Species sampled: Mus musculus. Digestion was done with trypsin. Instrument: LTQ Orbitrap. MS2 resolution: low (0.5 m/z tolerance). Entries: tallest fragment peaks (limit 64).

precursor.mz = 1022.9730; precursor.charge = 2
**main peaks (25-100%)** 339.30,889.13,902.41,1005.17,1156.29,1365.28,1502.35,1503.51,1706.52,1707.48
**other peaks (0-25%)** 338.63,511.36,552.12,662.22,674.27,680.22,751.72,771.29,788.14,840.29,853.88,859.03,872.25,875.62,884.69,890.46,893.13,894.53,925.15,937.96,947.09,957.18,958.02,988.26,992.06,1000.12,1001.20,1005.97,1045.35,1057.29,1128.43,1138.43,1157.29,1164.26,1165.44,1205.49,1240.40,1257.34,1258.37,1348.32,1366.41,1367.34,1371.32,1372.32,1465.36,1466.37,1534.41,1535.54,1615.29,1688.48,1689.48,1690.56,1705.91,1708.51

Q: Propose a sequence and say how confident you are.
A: IQSTLHC[+57.0215]C[+57.0215]GVTNYGDWK[+6.0201] (confident)

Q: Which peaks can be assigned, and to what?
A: 339.30 (y2), 788.14 (y6), 889.13 (y7), 988.26 (y8), 1045.35 (y9), 1205.49 (y10), 1365.28 (y11), 1502.35 (y12), 751.72 (y12²⁺), 1615.29 (y13), 859.03 (y14²⁺), 902.41 (y15²⁺), 680.22 (b6), 840.29 (b7), 1000.12 (b8), 1057.29 (b9), 1156.29 (b10), 1257.34 (b11), 1371.32 (b12), 1534.41 (b13), 1706.52 (b15), 853.88 (b15²⁺), 771.29 (y6-NH3), 872.25 (y7-NH3), 1348.32 (y11-NH3), 957.18 (y16-H2O²⁺), 662.22 (b6-H2O), 1138.43 (b10-H2O), 1240.40 (b11-NH3), 1688.48 (b15-H2O), 1128.43 (a10), 674.27 (y5 or y11-H2O²⁺), 1157.29 (b10 iso1), 1366.41 (y11 iso1), 1372.32 (b12 iso1), 1503.51 (y12 iso1), 1535.54 (b13 iso1), 1707.48 (b15 iso1)

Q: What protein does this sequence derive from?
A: Tetraspanin-6 (Tspan6, O70401), residues 147 to 163.

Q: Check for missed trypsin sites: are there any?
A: No missed sites.